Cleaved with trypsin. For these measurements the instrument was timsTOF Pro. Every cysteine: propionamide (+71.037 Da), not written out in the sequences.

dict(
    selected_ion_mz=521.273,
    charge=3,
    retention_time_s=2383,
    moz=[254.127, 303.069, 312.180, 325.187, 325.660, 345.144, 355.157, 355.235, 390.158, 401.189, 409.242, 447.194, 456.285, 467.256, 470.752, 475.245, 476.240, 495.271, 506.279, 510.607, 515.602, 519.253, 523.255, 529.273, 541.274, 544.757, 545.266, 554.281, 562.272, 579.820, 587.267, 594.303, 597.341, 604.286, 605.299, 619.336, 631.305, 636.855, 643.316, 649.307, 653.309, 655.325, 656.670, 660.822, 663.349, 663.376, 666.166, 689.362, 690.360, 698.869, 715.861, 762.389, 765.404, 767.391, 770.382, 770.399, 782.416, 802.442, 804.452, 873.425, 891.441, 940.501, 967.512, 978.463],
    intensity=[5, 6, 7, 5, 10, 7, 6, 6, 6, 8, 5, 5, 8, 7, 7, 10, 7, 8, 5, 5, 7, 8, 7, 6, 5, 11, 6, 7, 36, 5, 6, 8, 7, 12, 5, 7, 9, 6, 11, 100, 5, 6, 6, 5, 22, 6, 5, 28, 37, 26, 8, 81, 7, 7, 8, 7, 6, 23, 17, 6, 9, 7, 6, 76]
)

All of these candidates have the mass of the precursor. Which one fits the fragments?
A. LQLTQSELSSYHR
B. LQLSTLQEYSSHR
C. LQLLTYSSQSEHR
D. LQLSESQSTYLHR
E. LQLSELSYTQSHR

A

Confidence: 0.99
Fragment matches: 312.18 y2; 475.25 y3; 562.27 y4; 649.31 y5; 762.39 y6; 891.44 y7; 978.46 y8; 604.29 y10^2; 660.82 y11^2; 355.24 b3; 456.29 b4; 631.31 y5-H2O; 873.43 y7-H2O; 544.76 y9-H2O^2; 715.86 y12-H2O^2; 782.42 b7-H2O; 515.60 precursor-NH3^3; 345.14 int(QSE)